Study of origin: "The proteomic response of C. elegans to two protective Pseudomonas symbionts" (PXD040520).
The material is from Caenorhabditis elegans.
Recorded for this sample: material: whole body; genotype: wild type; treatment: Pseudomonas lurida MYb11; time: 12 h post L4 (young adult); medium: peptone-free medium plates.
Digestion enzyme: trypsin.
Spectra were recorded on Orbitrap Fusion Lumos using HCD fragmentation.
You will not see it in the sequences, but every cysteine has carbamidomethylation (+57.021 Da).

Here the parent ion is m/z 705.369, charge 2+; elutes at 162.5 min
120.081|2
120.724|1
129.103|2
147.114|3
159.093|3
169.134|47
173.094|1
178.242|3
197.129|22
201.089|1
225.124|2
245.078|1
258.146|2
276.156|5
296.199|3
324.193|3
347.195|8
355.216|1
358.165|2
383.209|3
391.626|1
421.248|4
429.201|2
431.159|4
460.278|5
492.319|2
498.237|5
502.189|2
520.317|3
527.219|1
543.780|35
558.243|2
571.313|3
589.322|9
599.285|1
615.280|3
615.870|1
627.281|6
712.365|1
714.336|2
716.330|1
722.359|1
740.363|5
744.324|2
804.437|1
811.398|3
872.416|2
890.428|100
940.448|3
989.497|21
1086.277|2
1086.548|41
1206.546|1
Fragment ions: y1 147.114, y2 276.156, y3 347.195, y4 460.278, y5 589.322, y7 890.428, y8 989.497, y9 1086.548, y9^2+ 543.780, b2 225.124, b3 324.193, b4 421.248, b5 520.317, y1-H2O 129.103, y2-H2O 258.146, y5-H2O 571.313, y7-H2O 872.416, a2 197.129, a3 296.199, a5 492.319, int. AE-CO 173.094, int. AE 201.089, int. DE 245.078, int. DEL 358.165, int. PVW 383.209, int. DELA 429.201, int. WDE 431.159, int. PVWD 498.237, int. PVWDE 627.281, int. PVWDEL 740.363, Imm-W 159.093
Likeliest peptide: (pyro)-QLVPVWDELAEK [0.99]
PTMs: cyclisation to pyroglutamate on the N-terminus
Molecular formula: C66H100N14O20
Calculated monoisotopic mass: 1408.7238 Da
Backbone bonds with an ion: 9 of 11
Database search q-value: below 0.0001
Species: Caenorhabditis elegans
Observed mass: 1408.723 Da
Residues whose order the peaks leave open: Q1-L2, W6-D7